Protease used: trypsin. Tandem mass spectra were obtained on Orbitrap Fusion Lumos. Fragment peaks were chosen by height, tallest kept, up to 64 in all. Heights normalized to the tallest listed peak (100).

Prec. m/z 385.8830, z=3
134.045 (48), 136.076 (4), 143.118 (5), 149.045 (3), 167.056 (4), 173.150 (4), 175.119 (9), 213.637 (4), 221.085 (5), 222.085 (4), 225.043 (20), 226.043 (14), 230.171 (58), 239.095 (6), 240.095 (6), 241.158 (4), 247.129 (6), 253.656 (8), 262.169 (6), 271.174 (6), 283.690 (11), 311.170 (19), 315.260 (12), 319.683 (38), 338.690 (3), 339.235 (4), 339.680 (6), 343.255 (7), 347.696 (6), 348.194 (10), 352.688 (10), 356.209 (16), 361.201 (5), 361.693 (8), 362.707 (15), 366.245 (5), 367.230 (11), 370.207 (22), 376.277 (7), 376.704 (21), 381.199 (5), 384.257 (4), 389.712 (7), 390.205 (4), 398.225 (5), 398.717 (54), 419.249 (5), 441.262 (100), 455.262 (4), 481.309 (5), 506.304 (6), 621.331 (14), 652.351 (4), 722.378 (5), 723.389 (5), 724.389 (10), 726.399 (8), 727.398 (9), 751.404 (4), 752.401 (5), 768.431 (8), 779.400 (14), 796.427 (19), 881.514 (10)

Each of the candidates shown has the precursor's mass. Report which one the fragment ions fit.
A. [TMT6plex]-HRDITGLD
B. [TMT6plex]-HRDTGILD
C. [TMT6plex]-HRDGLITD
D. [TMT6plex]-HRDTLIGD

Candidate B, [TMT6plex]-HRDTGILD. b and y ions that find a matching peak: 6 for A, 9 for B, 5 for C and 5 for D.

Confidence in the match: 99%
Peak identities: 134.045 y1, 247.129 y2, 367.230 b1, 262.169 b2++, 319.683 b3++, 370.207 b4++, 796.427 b5, 398.717 b5++, 455.262 b6++, 506.304 b2-NH3, 253.656 b2-NH3++, 621.331 b3-NH3, 311.170 b3-NH3++, 722.378 b4-NH3, 361.201 b4-H2O++, 361.693 b4-NH3++, 779.400 b5-NH3, 389.712 b5-H2O++, 390.205 b5-NH3++, 339.235 a1, 768.431 a5, 230.171 cleaved tag